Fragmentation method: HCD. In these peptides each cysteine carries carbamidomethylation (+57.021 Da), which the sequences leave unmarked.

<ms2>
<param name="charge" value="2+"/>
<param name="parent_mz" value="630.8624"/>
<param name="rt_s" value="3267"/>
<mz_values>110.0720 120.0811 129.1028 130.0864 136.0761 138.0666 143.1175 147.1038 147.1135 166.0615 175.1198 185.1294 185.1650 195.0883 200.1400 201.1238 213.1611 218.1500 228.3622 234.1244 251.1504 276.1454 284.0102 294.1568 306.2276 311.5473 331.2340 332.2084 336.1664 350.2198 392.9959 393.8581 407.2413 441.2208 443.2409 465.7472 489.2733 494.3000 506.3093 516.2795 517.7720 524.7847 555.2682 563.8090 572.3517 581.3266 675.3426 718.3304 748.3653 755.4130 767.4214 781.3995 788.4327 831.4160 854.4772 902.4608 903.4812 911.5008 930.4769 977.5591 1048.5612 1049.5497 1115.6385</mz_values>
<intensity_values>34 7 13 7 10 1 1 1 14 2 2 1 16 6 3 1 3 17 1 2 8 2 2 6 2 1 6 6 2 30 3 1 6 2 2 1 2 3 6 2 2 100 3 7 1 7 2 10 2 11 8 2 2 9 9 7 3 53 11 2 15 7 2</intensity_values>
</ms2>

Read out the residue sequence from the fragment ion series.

For precursor m/z 630.8624 and charge 2+: neutral mass 1259.710 Da.

y series, read from the C-terminus, starting from water plus a proton (19.018):
y1 147.1135: +128.0957 = K
y2 218.1500: +71.0365 = A
y3 331.2340: +113.0840 = L/I
y4 494.3000: +163.0660 = Y
y6 755.4130: +261.1130 = a gap that fits F + N (order open)
y7 854.4772: +99.0642 = V
y8 911.5008: +57.0236 = G
y9 1048.5612: +137.0604 = H
Subtract the last y ion from the whole peptide (MH+): 212.16 = a gap that fits L/I + V (order open)

b ions, from the N-terminus, starting at a proton (1.007):
b2 213.1611: +212.1538 = a gap that fits L/I + V (order open)
b3 350.2198: +137.0587 = H
b4 407.2413: +57.0215 = G
b5 506.3093: +99.0680 = V
b7 767.4214: +261.1121 = a gap that fits F + N (order open)

These singly charged ions give only part of the sequence: <gap 212.1538>HGV<gap 261.1121>YLAK. Each L may be isoleucine.

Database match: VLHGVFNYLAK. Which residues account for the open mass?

Gap 212.1538 -> VL (212.152)
Gap 261.1121 -> FN (261.111)
Its calculated mass is 1259.703 Da, and the precursor gives 1259.710.

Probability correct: 0.99
Peak identities: imm(H) = 110.0720 | imm(F) = 120.0811 | y1-H2O = 129.1028 | y1-NH3 = 130.0864 | imm(Y) = 136.0761 | y1 = 147.1135 | internal LA = 185.1294 | a2 = 185.1650 | internal HG = 195.0883 | y2-H2O = 200.1400 | y2-NH3 = 201.1238 | b2 = 213.1611 | y2 = 218.1500 | internal LH = 251.1504 | internal HGV = 294.1568 | y3 = 331.2340 | b3-H2O = 332.2084 | b3 = 350.2198 | b4 = 407.2413 | b8(2+) = 465.7472 | y4 = 494.3000 | b5 = 506.3093 | y9(2+) = 524.7847 | y10(2+) = 581.3266 | y6 = 755.4130 | b7 = 767.4214 | y7 = 854.4772 | y8 = 911.5008 | y9 = 1048.5612